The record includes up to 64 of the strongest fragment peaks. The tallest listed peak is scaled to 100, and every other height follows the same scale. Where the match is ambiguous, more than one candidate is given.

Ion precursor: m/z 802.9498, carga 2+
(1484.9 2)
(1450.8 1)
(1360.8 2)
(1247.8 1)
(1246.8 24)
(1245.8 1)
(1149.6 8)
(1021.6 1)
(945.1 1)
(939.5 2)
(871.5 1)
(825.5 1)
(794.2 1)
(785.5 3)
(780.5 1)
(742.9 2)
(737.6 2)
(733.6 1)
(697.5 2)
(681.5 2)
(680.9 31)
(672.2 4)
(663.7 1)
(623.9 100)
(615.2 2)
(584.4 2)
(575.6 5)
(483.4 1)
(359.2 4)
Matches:
#1 MLNPPLNQLTSQIK[+8.0142] (0.99)
Mods: a heavy SILAC label on K14
Molecular formula: C64[13C]6H121N17[15N]2O21S
Theoretical neutral mass: 1603.8847 Da
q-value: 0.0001
Organism: Staphylococcus aureus
Order not fixed by the main ion series: M1-L2, P5-N7, S11-I13
Annotated peaks:
ion	m/z
y11++	623.9
y12++	680.9
y11	1246.8
y10	1149.6
y10++	575.6
y12-H2O++	672.2
b3	359.2
y5	584.4
y12	1360.8
y6	697.5
y4	483.4
b7	780.5
b13	1450.8
b9	1021.6
y11 13C	1247.8

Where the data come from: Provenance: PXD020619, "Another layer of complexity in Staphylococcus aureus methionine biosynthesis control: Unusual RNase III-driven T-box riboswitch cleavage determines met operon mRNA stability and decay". The biological material was derived from Staphylococcus aureus subsp. aureus str. Newman. Protein cleavage by trypsin. Fragmented by CID. The fragment scans are low resolution (about ±0.5 m/z).